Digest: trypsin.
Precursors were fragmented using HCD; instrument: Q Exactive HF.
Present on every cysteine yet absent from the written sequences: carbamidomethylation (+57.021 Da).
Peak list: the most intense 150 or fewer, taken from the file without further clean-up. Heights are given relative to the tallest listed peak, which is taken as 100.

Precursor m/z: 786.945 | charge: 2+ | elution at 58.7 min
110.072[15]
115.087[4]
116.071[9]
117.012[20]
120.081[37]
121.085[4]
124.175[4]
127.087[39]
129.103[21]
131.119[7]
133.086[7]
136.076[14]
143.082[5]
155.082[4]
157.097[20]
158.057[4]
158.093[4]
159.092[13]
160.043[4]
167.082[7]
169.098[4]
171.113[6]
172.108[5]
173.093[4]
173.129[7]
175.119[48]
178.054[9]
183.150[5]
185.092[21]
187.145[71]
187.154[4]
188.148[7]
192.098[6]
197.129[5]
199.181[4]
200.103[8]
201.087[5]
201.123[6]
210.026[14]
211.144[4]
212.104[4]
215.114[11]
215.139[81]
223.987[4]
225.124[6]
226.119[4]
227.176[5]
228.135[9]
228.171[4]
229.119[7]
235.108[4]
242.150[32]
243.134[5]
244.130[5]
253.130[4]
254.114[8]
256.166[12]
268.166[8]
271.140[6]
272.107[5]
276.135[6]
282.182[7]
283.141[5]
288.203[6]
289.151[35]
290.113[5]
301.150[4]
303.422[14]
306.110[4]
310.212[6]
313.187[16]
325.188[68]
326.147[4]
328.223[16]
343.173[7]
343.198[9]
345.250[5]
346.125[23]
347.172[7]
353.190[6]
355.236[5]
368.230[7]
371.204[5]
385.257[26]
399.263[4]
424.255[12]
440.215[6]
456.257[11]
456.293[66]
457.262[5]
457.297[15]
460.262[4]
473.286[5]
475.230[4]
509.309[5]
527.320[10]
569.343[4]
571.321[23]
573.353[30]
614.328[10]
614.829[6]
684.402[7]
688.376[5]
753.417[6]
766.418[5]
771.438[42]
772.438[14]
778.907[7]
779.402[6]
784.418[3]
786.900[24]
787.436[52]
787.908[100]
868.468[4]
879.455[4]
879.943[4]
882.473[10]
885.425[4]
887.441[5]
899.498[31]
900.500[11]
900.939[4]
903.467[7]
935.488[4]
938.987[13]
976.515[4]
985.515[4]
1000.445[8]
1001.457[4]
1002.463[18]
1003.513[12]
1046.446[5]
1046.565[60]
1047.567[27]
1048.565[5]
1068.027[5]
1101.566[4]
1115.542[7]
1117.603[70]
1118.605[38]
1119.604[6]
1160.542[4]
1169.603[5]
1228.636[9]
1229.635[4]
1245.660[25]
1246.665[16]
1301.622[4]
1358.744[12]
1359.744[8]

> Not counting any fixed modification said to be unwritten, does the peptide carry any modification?
No, none.

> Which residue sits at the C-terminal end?
R, that is, arginine.

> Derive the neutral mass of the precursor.
Neutral mass = 2 × (m/z − 1.00728) = 1571.875 Da.

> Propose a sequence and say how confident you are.
TLLQAFQSIDAPLR
Match probability: 99%
Competing matches: -

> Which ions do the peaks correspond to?
y1 +R 175.119; y2 +L 288.203; y3 +P 385.257; y4 +A 456.293; y5 +D 571.321; y6 +I 684.402; y7 +S 771.438; y8 +Q 899.498; y9 +F 1046.565; y11 +QA 1245.660; y12 +L 1358.744; b2 +TL 215.139; b3 +L 328.223; b5 +QA 527.320; y1-NH3 158.093; y3-NH3 368.230; y8-NH3 882.473; y11-NH3 1228.636; y11-H2O++ 614.328; b2-H2O 197.129; b3-H2O 310.212; b5-H2O 509.309; a2 187.145; int AP 169.098; int QA-CO 172.108; int SI-CO 173.129; int PL-CO 183.150; int LL-CO 199.181; int QA 200.103; int SI 201.123; int PL 211.144; int LL 227.176; int ID 229.119; int LQ 242.150; int FQ 276.135; int APL 282.182; int LQA 313.187; int QAF 347.172; int LLQ 355.236; int QAFQ 475.230; Imm-F 120.081; Imm-F iso1 121.085; a2 iso1 188.148; y4 iso1 457.297; y11-H2O++ iso1 614.829; y7 iso1 772.438; y8 iso1 900.500; y9 iso1 1047.567; y9 iso2 1048.565; y11-NH3 iso1 1229.635; y11 iso1 1246.665; y12 iso1 1359.744

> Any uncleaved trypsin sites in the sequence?
Zero missed sites.

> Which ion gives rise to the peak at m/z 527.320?
The ion at m/z 527.320 is b5, corresponding to the first 5 residues (TLLQA), charge 1+.

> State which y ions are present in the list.
y1, y2, y3, y4, y5, y6, y7, y8, y9, y11 and y12.

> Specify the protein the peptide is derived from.
Glycosyltransferase-like protein (NITINOP_2431, A0A0S4KY28), residues 203 to 216.